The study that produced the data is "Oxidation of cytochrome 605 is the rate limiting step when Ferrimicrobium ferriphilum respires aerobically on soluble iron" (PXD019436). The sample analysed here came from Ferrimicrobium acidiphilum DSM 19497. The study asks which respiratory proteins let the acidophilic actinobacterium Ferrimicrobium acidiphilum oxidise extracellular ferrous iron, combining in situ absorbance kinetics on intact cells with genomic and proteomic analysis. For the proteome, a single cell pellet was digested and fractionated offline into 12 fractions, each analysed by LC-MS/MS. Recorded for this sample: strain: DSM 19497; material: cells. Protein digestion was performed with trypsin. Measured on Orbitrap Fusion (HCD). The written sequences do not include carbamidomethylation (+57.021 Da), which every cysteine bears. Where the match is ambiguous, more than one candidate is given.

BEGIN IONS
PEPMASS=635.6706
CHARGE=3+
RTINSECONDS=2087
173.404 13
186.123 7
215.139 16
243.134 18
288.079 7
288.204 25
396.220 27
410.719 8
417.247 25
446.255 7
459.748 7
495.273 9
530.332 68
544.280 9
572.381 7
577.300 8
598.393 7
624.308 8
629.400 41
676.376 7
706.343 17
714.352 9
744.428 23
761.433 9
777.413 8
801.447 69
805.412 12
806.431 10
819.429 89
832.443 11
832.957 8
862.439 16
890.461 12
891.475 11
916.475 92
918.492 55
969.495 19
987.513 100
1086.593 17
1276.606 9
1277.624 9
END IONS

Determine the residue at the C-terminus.
The residue is arginine (R).

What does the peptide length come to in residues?
17 residues in total.

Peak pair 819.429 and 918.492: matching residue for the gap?
The two peaks differ by 99.063; this matches valine (V), residue mass 99.068.

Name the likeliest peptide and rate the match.
- LEGKDYLVADGDVLEIR (prob. 0.99)

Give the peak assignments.
| m/z | ion |
|---|---|
| 186.123 | int(GK) |
| 215.139 | a2 |
| 243.134 | b2 |
| 288.204 | y2 |
| 417.247 | y3 |
| 459.748 | b8++ |
| 495.273 | b9++ |
| 530.332 | y4 |
| 629.400 | y5 |
| 706.343 | b6 |
| 744.428 | y6 |
| 801.447 | y7 |
| 819.429 | b7 |
| 916.475 | y8 |
| 918.492 | b8 |
| 969.495 | y9-H2O |
| 987.513 | y9 |
| 1086.593 | y10 |
| 1276.606 | b12 |

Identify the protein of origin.
Ribosome-binding ATPase YchF (ychF, A0A0D8FXZ4), residues 339 to 355.

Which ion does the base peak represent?
For m/z 987.513, the assignment is y9: the last 9 residues (ADGDVLEIR), charge 1+.

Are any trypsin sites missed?
1 left uncut: after K4.

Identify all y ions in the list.
y2, y3, y4, y5, y6, y7, y8, y9 and y10.